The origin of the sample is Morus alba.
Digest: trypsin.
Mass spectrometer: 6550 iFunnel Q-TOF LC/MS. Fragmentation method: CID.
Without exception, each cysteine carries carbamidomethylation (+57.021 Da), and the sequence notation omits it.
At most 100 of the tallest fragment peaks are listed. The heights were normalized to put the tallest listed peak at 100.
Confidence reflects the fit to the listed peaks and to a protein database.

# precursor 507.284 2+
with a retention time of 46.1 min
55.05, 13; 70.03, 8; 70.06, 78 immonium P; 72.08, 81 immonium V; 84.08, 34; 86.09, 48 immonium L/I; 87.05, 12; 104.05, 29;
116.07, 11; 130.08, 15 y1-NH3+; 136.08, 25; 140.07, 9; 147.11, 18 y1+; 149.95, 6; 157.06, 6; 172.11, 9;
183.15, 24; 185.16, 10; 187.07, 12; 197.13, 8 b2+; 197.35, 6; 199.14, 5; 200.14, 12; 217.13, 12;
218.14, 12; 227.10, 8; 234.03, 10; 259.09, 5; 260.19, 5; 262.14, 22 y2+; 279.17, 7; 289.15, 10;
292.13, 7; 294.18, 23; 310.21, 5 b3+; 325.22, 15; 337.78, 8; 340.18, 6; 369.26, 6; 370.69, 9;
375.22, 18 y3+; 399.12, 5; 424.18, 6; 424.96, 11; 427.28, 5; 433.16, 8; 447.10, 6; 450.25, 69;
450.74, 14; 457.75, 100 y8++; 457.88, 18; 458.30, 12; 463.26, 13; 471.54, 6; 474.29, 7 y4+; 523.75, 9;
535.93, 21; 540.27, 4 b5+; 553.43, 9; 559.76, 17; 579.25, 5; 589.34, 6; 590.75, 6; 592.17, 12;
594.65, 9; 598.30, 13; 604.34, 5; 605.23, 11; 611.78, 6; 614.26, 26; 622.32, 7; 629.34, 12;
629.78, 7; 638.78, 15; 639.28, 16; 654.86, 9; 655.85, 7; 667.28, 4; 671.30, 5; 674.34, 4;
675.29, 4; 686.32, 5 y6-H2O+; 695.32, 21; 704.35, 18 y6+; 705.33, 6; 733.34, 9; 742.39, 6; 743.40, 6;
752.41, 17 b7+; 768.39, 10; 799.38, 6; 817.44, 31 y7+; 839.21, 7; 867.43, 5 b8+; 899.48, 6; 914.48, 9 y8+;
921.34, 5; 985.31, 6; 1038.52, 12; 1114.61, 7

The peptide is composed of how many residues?
It has 9 residues.

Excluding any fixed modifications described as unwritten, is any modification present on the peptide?
No reportable modification.

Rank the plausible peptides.
VPIDDVIDK (prob. 0.90)

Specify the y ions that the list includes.
y1, y2, y3, y4, y6, y7 and y8.

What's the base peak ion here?
m/z 457.75 is assigned as y8++, that is, the last 8 residues (PIDDVIDK), charge 2+.

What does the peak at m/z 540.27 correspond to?
mz=540.27; ion=b5+; description=the first 5 residues (VPIDD), charge 1+

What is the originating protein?
DUF1421 domain-containing protein (L484_020546, W9S8S3, Morus notabilis), residues 534 to 542.